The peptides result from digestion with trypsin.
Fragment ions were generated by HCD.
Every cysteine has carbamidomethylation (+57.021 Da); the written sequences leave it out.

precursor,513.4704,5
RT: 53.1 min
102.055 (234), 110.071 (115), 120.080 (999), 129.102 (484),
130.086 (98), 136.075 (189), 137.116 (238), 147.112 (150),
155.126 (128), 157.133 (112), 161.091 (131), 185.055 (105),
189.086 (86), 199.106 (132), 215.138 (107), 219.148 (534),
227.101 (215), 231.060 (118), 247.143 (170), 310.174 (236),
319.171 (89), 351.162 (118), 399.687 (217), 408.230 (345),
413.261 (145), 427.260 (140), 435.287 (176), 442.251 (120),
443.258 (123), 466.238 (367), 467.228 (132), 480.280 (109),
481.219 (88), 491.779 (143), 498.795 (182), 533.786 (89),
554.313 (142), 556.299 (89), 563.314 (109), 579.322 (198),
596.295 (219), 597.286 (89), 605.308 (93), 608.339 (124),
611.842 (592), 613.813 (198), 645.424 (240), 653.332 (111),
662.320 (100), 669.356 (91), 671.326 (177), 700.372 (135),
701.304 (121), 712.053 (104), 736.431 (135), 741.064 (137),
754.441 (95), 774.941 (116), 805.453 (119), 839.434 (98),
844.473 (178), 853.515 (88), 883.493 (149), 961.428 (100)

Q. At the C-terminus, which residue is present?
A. Lysine (K).

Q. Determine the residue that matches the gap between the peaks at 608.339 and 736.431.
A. Difference 128.092, in line with lysine (K) (residue mass 128.095).

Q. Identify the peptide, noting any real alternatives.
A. KEGKPTIVEEDDPELFKQAVYK, very strong, 99%

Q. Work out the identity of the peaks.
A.
m/z 147.112: y1+
m/z 310.174: y2+
m/z 480.280: y4+
m/z 608.339: y5+
m/z 736.431: y6+
m/z 883.493: y7+
m/z 442.251: y7++
m/z 498.795: y8++
m/z 563.314: y9++
m/z 611.842: y10++
m/z 408.230: y10+++
m/z 669.356: y11++
m/z 443.258: b4+
m/z 754.441: b7+
m/z 853.515: b8+
m/z 427.260: b8++
m/z 491.779: b9++
m/z 556.299: b10++
m/z 613.813: b11++
m/z 671.326: b12++
m/z 129.102: y1-H2O+
m/z 130.086: y1-NH3+
m/z 554.313: y9-H2O++
m/z 662.320: b12-H2O++
m/z 199.106: int. PT
m/z 215.138: int. TI
m/z 227.101: int. PE
m/z 231.060: int. DD
m/z 102.055: E immonium
m/z 120.080: F immonium
m/z 136.075: Y immonium

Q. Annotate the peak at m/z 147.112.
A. The signal at m/z 147.112 is annotated y1+: the last residue (K), charge 1+.

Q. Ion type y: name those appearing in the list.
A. y1, y2, y4, y5, y6, y7, y8, y9, y10 and y11.